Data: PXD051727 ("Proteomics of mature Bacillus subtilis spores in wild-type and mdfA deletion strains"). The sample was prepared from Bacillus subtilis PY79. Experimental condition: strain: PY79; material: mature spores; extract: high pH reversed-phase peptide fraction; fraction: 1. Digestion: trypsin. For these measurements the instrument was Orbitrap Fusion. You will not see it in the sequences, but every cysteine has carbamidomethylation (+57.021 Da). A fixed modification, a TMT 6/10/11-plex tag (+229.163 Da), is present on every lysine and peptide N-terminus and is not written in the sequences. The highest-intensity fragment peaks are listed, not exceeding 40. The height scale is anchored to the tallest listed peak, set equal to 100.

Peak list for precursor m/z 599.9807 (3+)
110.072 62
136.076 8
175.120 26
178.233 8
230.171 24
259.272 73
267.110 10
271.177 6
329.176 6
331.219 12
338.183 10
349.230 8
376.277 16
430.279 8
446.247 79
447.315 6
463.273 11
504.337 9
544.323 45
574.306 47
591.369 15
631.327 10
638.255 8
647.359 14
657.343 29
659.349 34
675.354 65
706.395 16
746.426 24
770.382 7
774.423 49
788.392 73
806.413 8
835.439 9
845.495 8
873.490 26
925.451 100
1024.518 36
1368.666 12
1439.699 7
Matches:
1. TN(deam)QTVVHEDNAAIR, probability 0.99
Mods: deamidation on N2 | Molecular formula: C72[13C]4H125N22[15N]O27 | Precursor error: -0.9 ppm | Share of listed intensity explained: 78% | From protein: Large ribosomal subunit protein uL30 (rpmD, P19947) | Protein positions: 31-44 | Protein's organism: Bacillus subtilis | Stretches of unproven order: A12-I13
Marked peaks:
110.072  H immonium
175.120  y1
230.171  tag ion
267.110  HE internal
271.177  y2-NH3
331.219  b1
430.279  y4
446.247  b2
544.323  y5
574.306  b3
647.359  a4
657.343  b4-H2O
659.349  y6
675.354  b4
746.426  a5
770.382  y7-H2O
774.423  b5
788.392  y7
845.495  a6
873.490  b6
925.451  y8
1024.518  y9
1368.666  b10
1439.699  b11